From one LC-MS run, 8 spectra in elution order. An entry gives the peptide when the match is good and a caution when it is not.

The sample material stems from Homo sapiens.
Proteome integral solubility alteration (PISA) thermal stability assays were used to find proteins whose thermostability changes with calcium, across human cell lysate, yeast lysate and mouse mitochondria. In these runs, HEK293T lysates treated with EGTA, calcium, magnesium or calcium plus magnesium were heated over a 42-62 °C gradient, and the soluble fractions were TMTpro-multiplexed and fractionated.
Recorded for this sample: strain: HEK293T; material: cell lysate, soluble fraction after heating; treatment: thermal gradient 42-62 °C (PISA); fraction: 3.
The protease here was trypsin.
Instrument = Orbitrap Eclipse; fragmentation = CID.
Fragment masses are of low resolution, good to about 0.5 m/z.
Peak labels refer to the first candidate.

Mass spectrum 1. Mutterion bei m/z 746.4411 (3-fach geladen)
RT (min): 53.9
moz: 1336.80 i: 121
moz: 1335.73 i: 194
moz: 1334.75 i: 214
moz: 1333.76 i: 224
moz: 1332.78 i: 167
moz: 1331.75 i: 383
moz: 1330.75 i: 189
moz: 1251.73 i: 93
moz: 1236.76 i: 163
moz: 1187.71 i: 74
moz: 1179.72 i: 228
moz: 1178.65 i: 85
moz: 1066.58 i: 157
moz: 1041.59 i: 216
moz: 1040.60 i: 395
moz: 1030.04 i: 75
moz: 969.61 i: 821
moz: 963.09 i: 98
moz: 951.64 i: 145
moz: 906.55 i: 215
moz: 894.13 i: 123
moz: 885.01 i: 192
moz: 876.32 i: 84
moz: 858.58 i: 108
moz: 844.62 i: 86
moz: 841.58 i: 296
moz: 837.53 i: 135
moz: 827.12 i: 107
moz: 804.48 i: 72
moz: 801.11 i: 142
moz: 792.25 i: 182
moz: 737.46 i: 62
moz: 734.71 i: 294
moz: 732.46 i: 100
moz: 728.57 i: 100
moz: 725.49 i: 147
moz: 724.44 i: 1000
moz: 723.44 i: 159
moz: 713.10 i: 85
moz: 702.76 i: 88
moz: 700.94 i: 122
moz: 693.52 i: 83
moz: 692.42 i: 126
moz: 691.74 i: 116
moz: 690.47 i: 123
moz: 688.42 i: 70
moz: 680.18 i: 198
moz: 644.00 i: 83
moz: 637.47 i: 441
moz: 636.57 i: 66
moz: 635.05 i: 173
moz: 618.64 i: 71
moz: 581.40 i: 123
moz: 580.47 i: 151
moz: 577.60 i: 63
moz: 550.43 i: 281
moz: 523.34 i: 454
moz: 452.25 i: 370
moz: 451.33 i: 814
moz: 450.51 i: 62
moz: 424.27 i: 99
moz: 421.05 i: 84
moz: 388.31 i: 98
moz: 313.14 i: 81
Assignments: 451.33 = y1 +K(tmtpro), 550.43 = y2 +V, 637.47 = y3 +S, 724.44 = y4 +S, 837.53 = y5 +L, 951.64 = y6 +N, 1066.58 = y7 +D, 1251.73 = y9 +GQ, 690.47 = y10++ +Q, 906.55 = y11++ +K(tmtpro), 963.09 = y12++ +L, 313.14 = b3 +QAL, 858.58 = b5 +LK(tmtpro), 644.00 = b9++, 700.94 = b10++ +N, 801.11 = b12++ +LS, 844.62 = b13++ +S, 894.13 = b14++ +V, 636.57 = y12-H2O+++, 841.58 = b5-NH3, 969.61 = b6-NH3, 577.60 = b8-H2O++, 635.05 = b9-H2O++, 885.01 = b14-H2O++, 725.49 = y4 isotope
Candidate peptides: {"QALLK(tmtpro)QGQDNLSSVK(tmtpro)": "99%"}

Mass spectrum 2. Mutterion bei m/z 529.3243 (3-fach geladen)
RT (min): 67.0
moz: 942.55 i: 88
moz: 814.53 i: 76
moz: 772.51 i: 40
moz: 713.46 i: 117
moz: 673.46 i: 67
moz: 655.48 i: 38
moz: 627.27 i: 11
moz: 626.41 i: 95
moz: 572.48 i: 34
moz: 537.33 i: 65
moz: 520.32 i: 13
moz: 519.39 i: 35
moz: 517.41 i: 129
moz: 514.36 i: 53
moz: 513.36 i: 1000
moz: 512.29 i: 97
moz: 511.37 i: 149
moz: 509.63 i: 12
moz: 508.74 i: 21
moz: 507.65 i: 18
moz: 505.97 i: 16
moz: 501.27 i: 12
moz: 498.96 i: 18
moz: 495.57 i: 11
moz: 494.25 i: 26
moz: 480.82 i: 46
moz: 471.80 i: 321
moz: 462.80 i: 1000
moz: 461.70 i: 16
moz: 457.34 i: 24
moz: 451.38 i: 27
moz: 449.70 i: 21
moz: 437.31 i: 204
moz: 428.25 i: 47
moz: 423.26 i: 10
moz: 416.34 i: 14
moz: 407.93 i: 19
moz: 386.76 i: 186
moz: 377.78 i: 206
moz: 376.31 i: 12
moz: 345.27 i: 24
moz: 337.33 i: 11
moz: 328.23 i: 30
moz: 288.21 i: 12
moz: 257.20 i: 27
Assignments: 345.27 = y3 +GVR(me), 513.36 = y5 +PA, 257.20 = y5++, 626.41 = y6 +L, 713.46 = y7 +S, 814.53 = y8 +T, 457.34 = y9++ +V, 376.31 = b1 +(tmtpro)-A, 572.48 = b3 +PV, 673.46 = b4 +T, 772.51 = b5 +V, 386.76 = b5++, 437.31 = b6++ +T, 480.82 = b7++ +S, 537.33 = b8++ +L, 328.23 = y3-NH3, 655.48 = b4-H2O, 428.25 = b6-H2O++, 942.55 = b7-H2O, 471.80 = b7-H2O++, 514.36 = y5 isotope, 627.27 = y6 isotope
Candidate peptides: {"(tmtpro)-APVTVTSLPAGVR(me)": "85%"}

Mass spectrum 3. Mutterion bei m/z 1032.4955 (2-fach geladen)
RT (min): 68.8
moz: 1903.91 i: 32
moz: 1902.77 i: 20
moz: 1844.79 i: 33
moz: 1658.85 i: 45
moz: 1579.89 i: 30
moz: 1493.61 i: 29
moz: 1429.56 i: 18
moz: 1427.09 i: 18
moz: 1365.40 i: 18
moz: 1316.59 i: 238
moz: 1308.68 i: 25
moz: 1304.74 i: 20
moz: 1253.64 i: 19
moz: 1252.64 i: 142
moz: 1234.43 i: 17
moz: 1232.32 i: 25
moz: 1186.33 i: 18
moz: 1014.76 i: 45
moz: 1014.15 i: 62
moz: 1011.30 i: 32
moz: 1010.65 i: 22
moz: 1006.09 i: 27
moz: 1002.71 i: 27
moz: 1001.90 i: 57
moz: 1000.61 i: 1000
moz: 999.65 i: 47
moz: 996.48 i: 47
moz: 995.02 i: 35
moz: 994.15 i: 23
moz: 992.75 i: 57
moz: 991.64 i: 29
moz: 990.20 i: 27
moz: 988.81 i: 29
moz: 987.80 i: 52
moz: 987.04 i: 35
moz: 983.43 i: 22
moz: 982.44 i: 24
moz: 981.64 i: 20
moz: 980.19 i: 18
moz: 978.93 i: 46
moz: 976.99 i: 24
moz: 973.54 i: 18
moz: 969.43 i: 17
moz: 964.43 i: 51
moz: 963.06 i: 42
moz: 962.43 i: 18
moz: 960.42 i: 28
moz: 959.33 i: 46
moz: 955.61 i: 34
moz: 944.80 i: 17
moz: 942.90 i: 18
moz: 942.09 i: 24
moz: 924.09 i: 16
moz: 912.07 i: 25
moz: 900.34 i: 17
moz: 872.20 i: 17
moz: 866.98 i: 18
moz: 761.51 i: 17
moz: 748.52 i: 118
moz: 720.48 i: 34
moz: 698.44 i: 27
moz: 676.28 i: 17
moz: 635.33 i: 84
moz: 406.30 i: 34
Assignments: 1316.59 = y9, 1658.85 = y12 +TQI, 406.30 = b1 +(tmtpro)-T, 635.33 = b3 +TQ, 748.52 = b4 +I, 973.54 = b6 +PQ, 1579.89 = b10, 955.61 = b6-H2O, 720.48 = a4
Candidate peptides: {"(tmtpro)-TTQIPQW(diox)C(cam)VEYM(ox)R": "40%"}

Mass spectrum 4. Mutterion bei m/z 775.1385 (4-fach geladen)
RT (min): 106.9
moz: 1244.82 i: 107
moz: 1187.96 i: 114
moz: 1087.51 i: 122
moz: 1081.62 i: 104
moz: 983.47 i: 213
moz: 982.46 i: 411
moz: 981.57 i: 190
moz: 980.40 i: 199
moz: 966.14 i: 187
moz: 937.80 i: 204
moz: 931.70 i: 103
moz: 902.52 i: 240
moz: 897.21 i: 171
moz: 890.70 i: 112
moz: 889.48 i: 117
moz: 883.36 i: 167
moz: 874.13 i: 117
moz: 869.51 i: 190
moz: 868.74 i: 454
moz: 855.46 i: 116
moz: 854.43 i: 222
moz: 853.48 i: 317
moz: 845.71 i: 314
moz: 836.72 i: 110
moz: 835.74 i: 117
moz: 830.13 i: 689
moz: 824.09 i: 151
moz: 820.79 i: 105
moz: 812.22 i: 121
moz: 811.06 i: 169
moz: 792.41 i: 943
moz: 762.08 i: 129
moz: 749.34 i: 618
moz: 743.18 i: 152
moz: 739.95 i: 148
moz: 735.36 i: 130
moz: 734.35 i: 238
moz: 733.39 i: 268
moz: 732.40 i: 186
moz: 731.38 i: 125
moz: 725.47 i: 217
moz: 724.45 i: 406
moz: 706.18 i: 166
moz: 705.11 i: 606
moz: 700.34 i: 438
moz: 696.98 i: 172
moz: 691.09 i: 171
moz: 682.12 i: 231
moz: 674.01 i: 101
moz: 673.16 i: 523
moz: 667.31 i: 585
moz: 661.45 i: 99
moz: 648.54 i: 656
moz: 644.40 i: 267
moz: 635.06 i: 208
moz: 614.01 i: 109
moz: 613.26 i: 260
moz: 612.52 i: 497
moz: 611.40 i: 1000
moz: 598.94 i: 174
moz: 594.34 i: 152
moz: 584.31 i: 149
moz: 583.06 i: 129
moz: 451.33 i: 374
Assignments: 451.33 = y1 +K(tmtpro), 611.40 = y2 +C(cam), 724.45 = y3 +L, 853.48 = y4 +E, 982.46 = y5 +E, 1081.62 = y6 +V, 845.71 = y12++, 937.80 = y14++ +AI, 594.34 = b2 +(tmtpro)-C(cam)E, 1087.51 = b6, 648.54 = b8++ +HA, 705.11 = b9++ +I, 811.06 = b11++ +IV, 868.74 = b12++ +D, 897.21 = b13++ +G, 673.16 = b15+++ +HS, 749.34 = b17+++ +VE, 792.41 = b18+++ +E, 612.52 = y2 isotope, 725.47 = y3 isotope, 854.43 = y4 isotope, 983.47 = y5 isotope
Candidate peptides: {"(tmtpro)-C(cam)EAFGW(diox)HAIIVDGHSVEELC(cam)K(tmtpro)": "90%"}

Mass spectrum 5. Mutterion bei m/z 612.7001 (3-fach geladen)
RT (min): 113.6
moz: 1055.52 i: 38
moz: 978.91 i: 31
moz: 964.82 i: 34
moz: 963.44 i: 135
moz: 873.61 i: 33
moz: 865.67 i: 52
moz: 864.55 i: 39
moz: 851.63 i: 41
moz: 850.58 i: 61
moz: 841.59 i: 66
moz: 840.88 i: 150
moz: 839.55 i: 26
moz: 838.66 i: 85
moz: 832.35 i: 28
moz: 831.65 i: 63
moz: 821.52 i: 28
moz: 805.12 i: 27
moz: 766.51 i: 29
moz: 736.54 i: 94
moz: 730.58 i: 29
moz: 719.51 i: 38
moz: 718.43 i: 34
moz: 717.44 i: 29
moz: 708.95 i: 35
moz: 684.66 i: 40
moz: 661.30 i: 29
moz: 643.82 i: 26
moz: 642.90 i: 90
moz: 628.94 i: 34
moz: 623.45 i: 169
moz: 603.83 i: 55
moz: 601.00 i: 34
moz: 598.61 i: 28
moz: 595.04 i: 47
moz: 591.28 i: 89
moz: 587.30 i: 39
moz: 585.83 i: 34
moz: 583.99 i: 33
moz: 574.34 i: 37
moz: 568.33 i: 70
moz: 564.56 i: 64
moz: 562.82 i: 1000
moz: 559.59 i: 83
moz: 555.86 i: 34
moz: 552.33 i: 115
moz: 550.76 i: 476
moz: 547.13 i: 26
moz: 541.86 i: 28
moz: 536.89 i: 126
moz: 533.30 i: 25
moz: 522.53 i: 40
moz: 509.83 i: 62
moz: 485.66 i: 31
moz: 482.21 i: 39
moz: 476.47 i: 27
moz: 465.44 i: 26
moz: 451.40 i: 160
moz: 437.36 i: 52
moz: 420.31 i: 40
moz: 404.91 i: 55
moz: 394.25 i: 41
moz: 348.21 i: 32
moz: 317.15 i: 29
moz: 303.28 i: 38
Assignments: 451.40 = y1 +K(tmtpro), 552.33 = y2 +T, 623.45 = y3 +A, 736.54 = y4 +L, 873.61 = y5 +H, 437.36 = y5++, 708.95 = y9++, 420.31 = b1 +(tmtpro)-D, 533.30 = b2 +L, 850.58 = b4 +W(diox)V, 963.44 = b5 +L, 550.76 = b6++ +H, 642.90 = b8++ +LA, 851.63 = b4 isotope
Candidate peptides: {"(tmtpro)-DLW(diox)VLHLATK(tmtpro)": "70%"}

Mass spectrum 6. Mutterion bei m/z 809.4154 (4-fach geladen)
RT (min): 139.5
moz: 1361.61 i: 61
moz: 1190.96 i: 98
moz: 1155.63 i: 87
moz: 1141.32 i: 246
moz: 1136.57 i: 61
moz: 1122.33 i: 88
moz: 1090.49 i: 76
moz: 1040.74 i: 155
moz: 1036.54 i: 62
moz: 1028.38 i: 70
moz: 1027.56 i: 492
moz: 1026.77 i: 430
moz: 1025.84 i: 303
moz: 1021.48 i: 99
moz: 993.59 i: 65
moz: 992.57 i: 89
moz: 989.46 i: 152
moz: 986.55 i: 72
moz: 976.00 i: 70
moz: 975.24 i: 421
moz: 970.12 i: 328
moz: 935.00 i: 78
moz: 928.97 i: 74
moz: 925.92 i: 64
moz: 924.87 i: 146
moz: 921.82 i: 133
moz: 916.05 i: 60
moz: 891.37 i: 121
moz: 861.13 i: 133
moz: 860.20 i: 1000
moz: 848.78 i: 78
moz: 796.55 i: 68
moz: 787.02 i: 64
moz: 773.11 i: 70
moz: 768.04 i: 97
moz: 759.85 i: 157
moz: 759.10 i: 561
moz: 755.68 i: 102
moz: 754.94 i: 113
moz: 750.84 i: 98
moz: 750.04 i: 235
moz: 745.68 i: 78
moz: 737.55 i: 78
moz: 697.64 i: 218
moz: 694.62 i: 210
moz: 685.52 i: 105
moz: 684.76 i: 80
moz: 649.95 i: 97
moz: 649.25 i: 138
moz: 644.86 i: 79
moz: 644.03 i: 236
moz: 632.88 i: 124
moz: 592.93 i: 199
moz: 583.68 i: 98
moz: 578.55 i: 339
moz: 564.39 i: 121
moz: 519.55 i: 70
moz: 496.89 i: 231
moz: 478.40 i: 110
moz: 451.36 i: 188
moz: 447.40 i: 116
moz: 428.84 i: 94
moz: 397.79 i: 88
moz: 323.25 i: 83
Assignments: 451.36 = y1 +K(tmtpro), 564.39 = y2 +L, 697.64 = y8++, 754.94 = y9++ +D, 860.20 = y11++ +PI, 924.87 = y12++ +E, 975.24 = y13++ +T, 1040.74 = y14++ +M, 1122.33 = y15++ +Y, 397.79 = b4++, 447.40 = b5++ +V, 992.57 = b6 +V, 496.89 = b6++, 1155.63 = b7 +Y, 578.55 = b7++, 644.03 = b8++ +M, 694.62 = b9++ +T, 759.10 = b10++ +E, 921.82 = b13++ +PID, 750.04 = b10-H2O++, 993.59 = b6 isotope
Candidate peptides: {"(tmtpro)-RGFEVVYMTEPIDEYC(cam)VQQLK(tmtpro) + a sodium ion in place of a proton (+21.982 Da) (site open)": "90%"}

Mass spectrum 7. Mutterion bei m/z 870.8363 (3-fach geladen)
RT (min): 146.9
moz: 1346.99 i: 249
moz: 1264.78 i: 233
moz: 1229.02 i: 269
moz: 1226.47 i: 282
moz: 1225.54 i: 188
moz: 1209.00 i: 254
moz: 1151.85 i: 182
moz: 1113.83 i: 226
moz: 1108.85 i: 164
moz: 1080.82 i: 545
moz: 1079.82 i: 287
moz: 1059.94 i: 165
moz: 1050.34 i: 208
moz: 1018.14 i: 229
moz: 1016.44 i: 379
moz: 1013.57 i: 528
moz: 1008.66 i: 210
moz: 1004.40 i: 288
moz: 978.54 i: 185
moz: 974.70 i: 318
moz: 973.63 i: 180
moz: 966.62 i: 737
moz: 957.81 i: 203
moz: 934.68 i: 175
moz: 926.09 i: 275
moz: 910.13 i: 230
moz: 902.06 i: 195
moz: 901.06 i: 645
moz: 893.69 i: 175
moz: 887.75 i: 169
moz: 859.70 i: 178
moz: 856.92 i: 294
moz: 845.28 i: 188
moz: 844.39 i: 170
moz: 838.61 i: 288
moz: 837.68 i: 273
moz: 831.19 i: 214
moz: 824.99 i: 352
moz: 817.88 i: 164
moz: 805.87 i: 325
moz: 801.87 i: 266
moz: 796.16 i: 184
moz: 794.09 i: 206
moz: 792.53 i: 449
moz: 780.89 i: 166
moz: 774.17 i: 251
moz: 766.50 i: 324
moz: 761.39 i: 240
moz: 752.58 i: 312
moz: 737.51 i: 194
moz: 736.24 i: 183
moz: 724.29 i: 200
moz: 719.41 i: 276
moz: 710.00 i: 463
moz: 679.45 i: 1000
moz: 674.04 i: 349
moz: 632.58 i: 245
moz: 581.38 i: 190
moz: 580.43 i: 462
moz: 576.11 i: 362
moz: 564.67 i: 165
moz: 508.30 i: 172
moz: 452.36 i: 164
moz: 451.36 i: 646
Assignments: 451.36 = y1 +K(tmtpro), 580.43 = y2 +E, 679.45 = y3 +V, 792.53 = y4 +I, 893.69 = y5 +T, 1008.66 = y6 +D, 674.04 = y10++, 576.11 = b6++, 1264.78 = b7 +N, 710.00 = b9++ +PG, 766.50 = b10++ +L, 859.70 = b12++ +AD, 910.13 = b13++ +T, 966.62 = b14++ +I, 1016.44 = b15++ +V, 1080.82 = b16++ +E, 973.63 = b5-NH3, 901.06 = b13-H2O++, 452.36 = y1 isotope, 581.38 = y2 isotope
Candidate peptides: {"(tmtpro)-RW(kyn)LLLC(cam)NPGLADTIVEK(tmtpro)": "80%"}

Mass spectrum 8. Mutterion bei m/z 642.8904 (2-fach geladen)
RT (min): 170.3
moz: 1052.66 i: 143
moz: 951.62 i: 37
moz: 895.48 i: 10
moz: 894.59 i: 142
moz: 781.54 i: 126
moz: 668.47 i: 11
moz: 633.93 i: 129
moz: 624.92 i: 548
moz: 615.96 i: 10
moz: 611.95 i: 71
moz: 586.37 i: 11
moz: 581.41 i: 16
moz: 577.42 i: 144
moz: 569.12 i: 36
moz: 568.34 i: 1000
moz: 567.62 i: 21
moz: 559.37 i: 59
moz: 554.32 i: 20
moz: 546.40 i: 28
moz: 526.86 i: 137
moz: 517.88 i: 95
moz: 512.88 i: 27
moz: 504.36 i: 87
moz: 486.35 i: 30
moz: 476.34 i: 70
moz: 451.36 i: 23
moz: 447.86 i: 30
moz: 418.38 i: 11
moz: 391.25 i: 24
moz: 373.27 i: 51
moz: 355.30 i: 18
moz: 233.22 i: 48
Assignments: 233.22 = y2 +TL, 391.25 = y4 +GT, 504.36 = y5 +L, 418.38 = b1 +(tmtpro)-L, 581.41 = b2 +Y, 668.47 = b3 +S, 781.54 = b4 +I, 894.59 = b5 +L, 951.62 = b6 +G, 1052.66 = b7 +T, 373.27 = y4-H2O, 486.35 = y5-H2O, 633.93 = precursor-H2O++, 895.48 = b5 isotope
Candidate peptides: {"(tmtpro)-LYSILGTTL": "99%"}